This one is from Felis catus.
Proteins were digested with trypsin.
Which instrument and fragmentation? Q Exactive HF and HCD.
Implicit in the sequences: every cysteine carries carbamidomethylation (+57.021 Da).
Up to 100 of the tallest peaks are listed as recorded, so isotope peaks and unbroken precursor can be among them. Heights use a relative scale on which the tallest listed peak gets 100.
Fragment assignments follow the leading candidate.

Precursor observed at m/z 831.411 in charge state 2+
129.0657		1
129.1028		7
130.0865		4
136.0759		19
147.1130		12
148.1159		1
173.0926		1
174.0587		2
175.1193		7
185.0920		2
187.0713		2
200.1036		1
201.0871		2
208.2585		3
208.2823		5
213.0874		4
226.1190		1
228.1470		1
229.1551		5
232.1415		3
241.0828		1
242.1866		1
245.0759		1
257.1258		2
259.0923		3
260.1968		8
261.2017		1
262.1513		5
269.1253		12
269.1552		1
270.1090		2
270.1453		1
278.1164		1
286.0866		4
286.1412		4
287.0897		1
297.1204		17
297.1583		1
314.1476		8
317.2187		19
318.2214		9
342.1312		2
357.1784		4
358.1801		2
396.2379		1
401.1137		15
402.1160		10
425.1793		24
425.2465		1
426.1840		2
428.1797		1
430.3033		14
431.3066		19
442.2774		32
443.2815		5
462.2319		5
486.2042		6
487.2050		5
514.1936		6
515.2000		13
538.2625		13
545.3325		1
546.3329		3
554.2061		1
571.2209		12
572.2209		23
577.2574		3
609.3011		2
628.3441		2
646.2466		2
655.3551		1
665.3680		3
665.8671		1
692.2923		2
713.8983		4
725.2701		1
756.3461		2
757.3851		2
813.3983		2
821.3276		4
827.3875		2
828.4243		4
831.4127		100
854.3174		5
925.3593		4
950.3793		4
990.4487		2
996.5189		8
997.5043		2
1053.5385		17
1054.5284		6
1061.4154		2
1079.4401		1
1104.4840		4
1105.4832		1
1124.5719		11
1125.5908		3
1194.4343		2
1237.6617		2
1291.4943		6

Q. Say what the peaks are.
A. y1 = 175.1193, y2 = 232.1415, y4 = 442.2774, y6 = 628.3441, y7 = 757.3851, y8 = 828.4243, y10 = 996.5189, y11 = 1053.5385, y12 = 1124.5719, y13 = 1237.6617, b4 = 297.1204, b5 = 425.1793, b6 = 538.2625, b7 = 609.3011, a4 = 269.1253, precursor²⁺ = 831.4127, int. AGP = 226.1190, int. GAQ = 257.1258, int. AGPA = 297.1583, int. GGAQ = 314.1476, b5+i = 426.1840, y4+i = 443.2815

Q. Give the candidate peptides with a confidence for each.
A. [Gln->pyro-Glu]-QGGAQLAGPAAEADPLGR
Certainty: 99%

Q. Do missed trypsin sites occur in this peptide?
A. Count: 0.